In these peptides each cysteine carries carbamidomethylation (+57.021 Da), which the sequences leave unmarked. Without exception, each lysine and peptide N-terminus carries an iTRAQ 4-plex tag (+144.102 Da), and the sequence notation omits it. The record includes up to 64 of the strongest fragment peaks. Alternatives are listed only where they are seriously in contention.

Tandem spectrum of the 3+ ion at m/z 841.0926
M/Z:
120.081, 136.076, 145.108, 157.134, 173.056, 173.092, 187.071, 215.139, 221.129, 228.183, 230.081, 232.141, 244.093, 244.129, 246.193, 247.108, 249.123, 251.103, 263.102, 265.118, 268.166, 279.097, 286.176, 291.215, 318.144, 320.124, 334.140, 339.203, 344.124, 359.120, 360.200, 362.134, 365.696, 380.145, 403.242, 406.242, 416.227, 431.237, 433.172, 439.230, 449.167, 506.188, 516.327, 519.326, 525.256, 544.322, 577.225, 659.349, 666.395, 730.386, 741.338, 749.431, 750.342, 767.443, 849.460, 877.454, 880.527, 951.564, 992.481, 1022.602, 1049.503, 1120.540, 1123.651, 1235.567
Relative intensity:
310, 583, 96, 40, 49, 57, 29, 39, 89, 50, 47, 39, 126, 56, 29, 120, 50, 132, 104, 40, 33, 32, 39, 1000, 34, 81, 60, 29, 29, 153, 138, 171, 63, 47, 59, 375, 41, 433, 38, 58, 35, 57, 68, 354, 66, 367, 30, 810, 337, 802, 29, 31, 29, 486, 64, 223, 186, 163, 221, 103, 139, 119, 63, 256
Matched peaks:
| m/z | ion |
|---|---|
| 291.215 | y(1) |
| 659.349 | b(5) |
| 730.386 | b(6) |
| 136.076 | imm Y |
| 767.443 | y(5) |
| 431.237 | b(3) |
| 406.242 | y(2) |
| 544.322 | b(4) |
| 519.326 | y(3) |
| 666.395 | y(4) |
| 120.081 | imm F |
| 1235.567 | b(11) |
| 877.454 | b(7) |
| 992.481 | b(8) |
| 880.527 | y(6) |
| 362.134 | DYT-H2O internal |
| 951.564 | y(7) |
| 359.120 | DGAD internal |
| 1049.503 | b(9) |
| 360.200 | b(2) |
| 251.103 | DY-CO internal |
| 244.093 | DGA internal |
| 247.108 | YT-H2O internal |
| 1120.540 | b(10) |
| 263.102 | FD internal |
| 1022.602 | y(8) |
| 145.108 | tag ion |
| 221.129 | TF-CO internal |
| 320.124 | FDG internal |
| 516.327 | a(4) |
| 849.460 | a(7) |
| 1123.651 | y(9) |
| 334.140 | DAF internal |
| 403.242 | a(3) |
| 173.092 | TA internal |
| 244.129 | TAA internal |
| 249.123 | TF internal |
| 173.056 | DG internal |
| 380.145 | DYT internal |
| 265.118 | YT internal |
| 286.176 | AIT internal |
| 215.139 | IT internal |
| 232.141 | b(1) |
| 449.167 | DAFD internal |
| 268.166 | AIT-H2O internal |
| 279.097 | DY internal |
| 749.431 | y(5)-H2O |
| 187.071 | DA internal |
Likeliest peptide: SQALDAFDGADYTAAITFLDK (confidence 99%)
Modified residues: only the fixed ones
Molecular formula: C108[13C]6H173N25[15N]2O37
Theoretical neutral mass: 2520.2628 Da
Precursor error: -2.7 ppm
Share of listed intensity explained: 93%
Bonds covered: 20 of 20
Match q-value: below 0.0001
Species: Mus musculus
Residues whose order the peaks leave open: none

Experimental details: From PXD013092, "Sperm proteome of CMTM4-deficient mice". Taxon: Mus musculus. Sample details: material: sperm; itraq mix: Cmtm4 knockout and wild type. Enzyme: trypsin. Mass spectrometer: Q Exactive.